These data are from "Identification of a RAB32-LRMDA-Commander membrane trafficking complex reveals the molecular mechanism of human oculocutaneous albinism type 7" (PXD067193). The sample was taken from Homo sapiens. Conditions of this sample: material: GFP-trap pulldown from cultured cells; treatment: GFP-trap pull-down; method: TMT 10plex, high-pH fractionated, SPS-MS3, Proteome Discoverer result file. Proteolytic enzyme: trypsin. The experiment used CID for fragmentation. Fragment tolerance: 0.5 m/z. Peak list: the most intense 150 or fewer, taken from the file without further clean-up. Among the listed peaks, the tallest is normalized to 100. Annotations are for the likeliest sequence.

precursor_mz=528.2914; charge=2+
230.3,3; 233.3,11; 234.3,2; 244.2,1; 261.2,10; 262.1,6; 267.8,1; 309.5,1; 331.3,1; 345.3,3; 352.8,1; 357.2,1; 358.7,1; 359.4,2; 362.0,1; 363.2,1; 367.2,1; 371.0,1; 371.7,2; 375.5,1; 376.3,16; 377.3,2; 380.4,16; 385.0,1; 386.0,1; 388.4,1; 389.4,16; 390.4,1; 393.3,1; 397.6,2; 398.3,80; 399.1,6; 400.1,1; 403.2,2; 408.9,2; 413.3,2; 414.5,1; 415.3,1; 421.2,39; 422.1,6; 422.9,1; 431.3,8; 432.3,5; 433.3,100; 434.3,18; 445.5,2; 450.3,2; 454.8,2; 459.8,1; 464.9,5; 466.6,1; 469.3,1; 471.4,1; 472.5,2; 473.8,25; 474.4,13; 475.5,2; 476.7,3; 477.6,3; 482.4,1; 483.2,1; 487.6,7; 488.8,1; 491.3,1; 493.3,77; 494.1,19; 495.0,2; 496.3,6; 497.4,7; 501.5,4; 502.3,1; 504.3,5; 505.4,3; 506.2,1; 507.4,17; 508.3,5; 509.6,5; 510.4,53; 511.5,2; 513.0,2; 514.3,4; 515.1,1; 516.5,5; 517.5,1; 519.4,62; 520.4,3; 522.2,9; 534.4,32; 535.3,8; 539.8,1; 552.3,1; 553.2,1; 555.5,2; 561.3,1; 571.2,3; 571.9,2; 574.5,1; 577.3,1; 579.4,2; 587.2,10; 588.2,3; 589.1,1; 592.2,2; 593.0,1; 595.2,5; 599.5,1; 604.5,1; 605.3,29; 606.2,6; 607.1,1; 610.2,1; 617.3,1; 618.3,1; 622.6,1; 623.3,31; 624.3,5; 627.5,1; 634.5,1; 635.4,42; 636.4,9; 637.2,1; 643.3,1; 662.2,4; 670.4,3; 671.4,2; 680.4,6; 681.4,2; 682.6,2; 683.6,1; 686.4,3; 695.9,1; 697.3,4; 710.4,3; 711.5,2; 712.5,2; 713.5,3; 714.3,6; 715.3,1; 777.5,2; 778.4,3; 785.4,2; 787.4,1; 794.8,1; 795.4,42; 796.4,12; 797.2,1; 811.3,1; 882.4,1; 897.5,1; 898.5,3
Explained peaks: 376.3 y1 | 433.3 y2 | 534.4 y3 | 635.4 y4 | 795.4 y5 | 398.3 y5++ | 261.2 b2 | 421.2 b3 | 522.2 b4 | 623.3 b5 | 680.4 b6 | 778.4 y5-NH3 | 389.4 y5-H2O++ | 504.3 b4-H2O | 605.3 b5-H2O | 662.2 b6-H2O | 519.4 prec-H2O++ | 377.3 y1 13C | 422.1 b3 13C | 434.3 y2 13C | 535.3 y3 13C | 606.2 b5-H2O 13C | 624.3 b5 13C | 636.4 y4 13C | 681.4 b6 13C | 796.4 y5 13C
Best candidate: FIC[Carbamidomethyl]TTGK[TMT6plex], probability 99%
PTMs: carbamidomethylation on C3 and a TMT 6/10/11-plex tag on K7
Formula: C44[13C]4H79N10[15N]O13S
Error: -0.2 ppm
Explained intensity: 55%
Cleavages seen: 5 of 6
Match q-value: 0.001
Observed mass: 1054.568 Da
Stretches of unproven order: F1-I2